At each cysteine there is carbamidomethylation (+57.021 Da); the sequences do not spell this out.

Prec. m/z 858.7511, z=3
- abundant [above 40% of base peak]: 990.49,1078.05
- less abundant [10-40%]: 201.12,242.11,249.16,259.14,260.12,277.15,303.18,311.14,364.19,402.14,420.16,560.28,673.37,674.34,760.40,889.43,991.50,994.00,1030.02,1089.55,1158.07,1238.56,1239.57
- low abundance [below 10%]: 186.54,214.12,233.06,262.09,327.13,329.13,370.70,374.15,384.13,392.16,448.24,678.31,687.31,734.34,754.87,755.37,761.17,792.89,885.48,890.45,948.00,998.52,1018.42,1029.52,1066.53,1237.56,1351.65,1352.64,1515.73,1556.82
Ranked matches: {"TGTCPACGGRPVASLVTESIGAEGAR": "confident, 99%"}
Molecular formula: C104H176N34O38S2
Calculated monoisotopic mass: 2573.2326 Da
Share of listed intensity explained: 64%
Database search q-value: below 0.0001
Observed mass: 2573.231 Da
Residues whose order the peaks leave open: T1-T3, C7-G8, G9-R10, P11-L15, G21-E23, G24-R26
Ion assignments: 201.12 (int(SL)) | 242.11 (b(3)-H2O) | 260.12 (b(3)) | 262.09 (int(TC)) | 303.18 (y(3)) | 329.13 (int(CPA)) | 392.16 (a(4)) | 402.14 (b(4)-H2O) | 420.16 (b(4)) | 560.28 (y(6)) | 673.37 (y(7)) | 734.34 (b(15)-H2O^2) | 760.40 (y(8)) | 792.89 (b(16)^2) | 885.48 (y(18)^2) | 889.43 (y(9)) | 990.49 (y(10)) | 994.00 (y(20)^2) | 1018.42 (b(10)) | 1029.52 (y(21)^2) | 1078.05 (y(22)^2) | 1089.55 (y(11)) | 1158.07 (y(23)^2) | 1556.82 (y(16))

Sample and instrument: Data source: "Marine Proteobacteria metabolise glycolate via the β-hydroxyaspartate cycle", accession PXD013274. Source organism: Paracoccus denitrificans PD1222. The sample: strain: PD1222; material: cells; time: mid-exponential phase; extract: SDS lysate, tryptic peptides (SP3). The digesting enzyme was trypsin. Instrument used: Q Exactive.